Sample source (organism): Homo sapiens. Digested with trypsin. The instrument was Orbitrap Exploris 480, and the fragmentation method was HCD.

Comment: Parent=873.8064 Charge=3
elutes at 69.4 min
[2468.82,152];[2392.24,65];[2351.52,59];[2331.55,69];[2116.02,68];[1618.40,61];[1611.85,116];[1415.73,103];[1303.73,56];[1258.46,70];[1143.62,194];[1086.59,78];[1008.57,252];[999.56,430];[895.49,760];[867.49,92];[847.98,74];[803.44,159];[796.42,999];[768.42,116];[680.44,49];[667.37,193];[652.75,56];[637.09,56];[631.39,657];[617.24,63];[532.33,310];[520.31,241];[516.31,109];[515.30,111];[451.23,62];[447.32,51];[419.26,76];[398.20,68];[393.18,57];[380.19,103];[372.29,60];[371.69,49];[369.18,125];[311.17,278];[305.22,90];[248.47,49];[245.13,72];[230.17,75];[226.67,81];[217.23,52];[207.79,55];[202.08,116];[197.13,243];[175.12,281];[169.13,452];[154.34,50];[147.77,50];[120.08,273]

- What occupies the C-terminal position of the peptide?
  Arginine, written R.

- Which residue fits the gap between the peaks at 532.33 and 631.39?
  The two peaks differ by 99.06; this matches valine (V), residue mass 99.07.

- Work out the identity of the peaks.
  120.08: Imm-F, 169.13: internal PV-CO, 175.12: y1, 197.13: internal PV, 202.08: internal NS, 245.13: internal PF, 305.22: intact tag, 311.17: internal PVN, 369.18: internal PVGD, 398.20: internal PVNS, 419.26: b1, 515.30: y4-NH3, 520.31: b2, 532.33: y4, 631.39: y5, 667.37: b3, 768.42: a4, 796.42: b4, 803.44: y7, 867.49: a5, 895.49: b5, 999.56: y9, 1008.57: b6, 1086.59: y10, 1143.62: y11, 1415.73: y14, 1611.85: y16

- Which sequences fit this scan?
  (+304.21)-NTFEVIPVNSAGSPVGDVPFIR 0.99

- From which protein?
  Disco-interacting protein 2 homolog B (DIP2B, Q9P265), residues 772 to 793.